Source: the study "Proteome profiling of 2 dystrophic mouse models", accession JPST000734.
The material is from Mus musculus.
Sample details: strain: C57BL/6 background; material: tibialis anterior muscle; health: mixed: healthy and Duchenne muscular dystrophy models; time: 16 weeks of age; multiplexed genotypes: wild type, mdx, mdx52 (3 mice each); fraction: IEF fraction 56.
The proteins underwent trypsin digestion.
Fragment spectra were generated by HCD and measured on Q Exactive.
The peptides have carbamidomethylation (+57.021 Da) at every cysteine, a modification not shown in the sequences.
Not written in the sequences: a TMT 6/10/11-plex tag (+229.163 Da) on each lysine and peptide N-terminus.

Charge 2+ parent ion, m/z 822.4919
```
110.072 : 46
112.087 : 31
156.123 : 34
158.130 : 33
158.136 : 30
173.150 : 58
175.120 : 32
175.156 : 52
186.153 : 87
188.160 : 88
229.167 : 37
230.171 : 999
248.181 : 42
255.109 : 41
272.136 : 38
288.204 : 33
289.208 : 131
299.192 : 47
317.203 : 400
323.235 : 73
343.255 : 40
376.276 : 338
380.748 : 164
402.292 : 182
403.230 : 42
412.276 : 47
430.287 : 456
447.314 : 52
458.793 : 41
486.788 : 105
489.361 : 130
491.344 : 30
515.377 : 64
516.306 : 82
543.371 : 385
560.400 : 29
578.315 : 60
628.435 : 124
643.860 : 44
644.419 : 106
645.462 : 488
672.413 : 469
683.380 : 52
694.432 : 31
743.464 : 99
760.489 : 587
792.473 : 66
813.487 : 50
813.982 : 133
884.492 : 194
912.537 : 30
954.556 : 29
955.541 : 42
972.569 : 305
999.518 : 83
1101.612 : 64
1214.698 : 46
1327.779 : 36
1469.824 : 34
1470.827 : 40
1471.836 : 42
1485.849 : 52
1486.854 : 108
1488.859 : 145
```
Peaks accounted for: y1 (376.276) | y2 (489.361) | y3 (645.462) | y4 (760.489) | y6 (972.569) | y6^2 (486.788) | y7 (1101.612) | y8 (1214.698) | y9 (1327.779) | b1 (317.203) | b2 (430.287) | b3 (543.371) | b4 (672.413) | b6 (884.492) | b7 (999.518) | b8^2 (578.315) | y3-NH3 (628.435) | y4-NH3 (743.464) | y6-H2O (954.556) | y6-NH3 (955.541) | b2-H2O (412.276) | a1 (289.208) | a2 (402.292) | a3 (515.377) | a4 (644.419) | precursor-H2O^2 (813.487) | precursor-NH3^2 (813.982) | int. DR (272.136) | imm R-NH3 (112.087) | intact tag (230.171)
Match: SLLEPDDRIK (near certain, 99%)
Mods: only the fixed ones | Chemical formula: C67[13C]8H128N16[15N]2O22 | Precursor mass error: +2.0 ppm | Intensity explained: 77% | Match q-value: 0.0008 | Measured neutral mass: 1642.969 Da | Order taken from the database: P5-D6